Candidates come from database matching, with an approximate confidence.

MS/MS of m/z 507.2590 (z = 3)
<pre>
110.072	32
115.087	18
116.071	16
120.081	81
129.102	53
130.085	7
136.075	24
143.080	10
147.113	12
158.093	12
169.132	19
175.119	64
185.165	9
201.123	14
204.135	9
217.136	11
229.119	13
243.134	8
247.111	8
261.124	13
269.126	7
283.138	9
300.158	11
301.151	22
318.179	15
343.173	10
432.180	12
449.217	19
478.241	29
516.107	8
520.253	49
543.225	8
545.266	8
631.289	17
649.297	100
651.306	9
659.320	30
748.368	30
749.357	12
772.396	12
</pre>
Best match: VKEGMNIVEAME[Methyl]R
Chance of being right: 90%
Formula: C63H110N18O21S2 | Theoretical neutral mass: 1518.7534 Da | Mass error: +1.1 ppm | Explained intensity: 48% | From protein: Peptidyl-prolyl cis-trans isomerase A (Ppia, P17742) | Organism: Mus musculus | Measured neutral mass: 1518.755 Da | Order not fixed by the main ion series: V1-M5
Assigned peaks:
649.297: y5
175.119: y1
520.253: y4
748.368: y6
659.320: b6
301.151: y2-NH3
449.217: y3
631.289: y5-H2O
318.179: y2
201.123: internal VE-CO
229.119: internal VE
772.396: b7
158.093: y1-NH3
545.266: b5

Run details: Material from Mus musculus was analysed. Recorded for this sample: strain: C57BL/6J; material: retina; extract: global proteome (no glycan enrichment). The protein sample was treated with trypsin for digestion. The instrument was LTQ Orbitrap Velos, and the fragmentation method was HCD.